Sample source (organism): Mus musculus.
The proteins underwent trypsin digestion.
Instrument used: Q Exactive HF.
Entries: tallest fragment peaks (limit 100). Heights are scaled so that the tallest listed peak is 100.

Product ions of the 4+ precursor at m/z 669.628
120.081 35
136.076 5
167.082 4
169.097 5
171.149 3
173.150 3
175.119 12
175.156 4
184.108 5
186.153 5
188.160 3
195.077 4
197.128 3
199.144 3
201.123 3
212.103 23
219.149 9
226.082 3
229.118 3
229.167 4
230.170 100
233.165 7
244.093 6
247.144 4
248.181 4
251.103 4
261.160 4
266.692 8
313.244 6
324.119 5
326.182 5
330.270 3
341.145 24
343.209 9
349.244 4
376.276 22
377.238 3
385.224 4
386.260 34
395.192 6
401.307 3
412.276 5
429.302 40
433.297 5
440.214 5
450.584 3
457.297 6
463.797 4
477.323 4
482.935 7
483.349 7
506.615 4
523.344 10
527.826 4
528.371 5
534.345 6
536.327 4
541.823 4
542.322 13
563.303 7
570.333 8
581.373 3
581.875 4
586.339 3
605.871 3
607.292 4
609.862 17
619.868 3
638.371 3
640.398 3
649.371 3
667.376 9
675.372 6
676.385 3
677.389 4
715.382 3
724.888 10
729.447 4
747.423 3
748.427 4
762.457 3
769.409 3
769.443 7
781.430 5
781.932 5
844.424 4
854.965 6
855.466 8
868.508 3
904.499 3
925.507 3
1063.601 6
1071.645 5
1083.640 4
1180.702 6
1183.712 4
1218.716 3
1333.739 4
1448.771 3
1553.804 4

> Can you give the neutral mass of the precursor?
M = (m/z − 1.00728) × 4 = 2674.483 Da.

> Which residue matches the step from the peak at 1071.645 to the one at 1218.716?
The distance between the peaks is 147.071, which fits the residue mass of phenylalanine (F), 147.068.

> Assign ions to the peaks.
{"175.119": "y_1 +R", "343.209": "y_3 +PA", "1071.645": "y_8", "536.327": "y_8²⁺", "1218.716": "y_9 +F", "609.862": "y_9²⁺", "1333.739": "y_10 +D", "667.376": "y_10²⁺", "1448.771": "y_11 +D", "724.888": "y_11²⁺", "781.430": "y_12²⁺ +L", "854.965": "y_13²⁺ +F", "904.499": "y_14²⁺ +V", "429.302": "b_2 +AK(+229.16)", "640.398": "b_4 +PN", "769.443": "b_5 +E", "385.224": "b_5²⁺", "868.508": "b_6 +V", "326.182": "y_3-NH3", "412.276": "b_2-NH3", "401.307": "a_2", "341.145": "int. PNE", "440.214": "int. PNEV", "120.081": "imm F", "230.170": "intact tag", "781.932": "y_12²⁺ M+1", "855.466": "y_13²⁺ M+1"}

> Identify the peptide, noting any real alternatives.
AK(+229.16)PNEVVFLDDFGSNLK(+229.16)PAR
Confidence: very strong, 99%

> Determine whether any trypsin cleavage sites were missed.
It has none.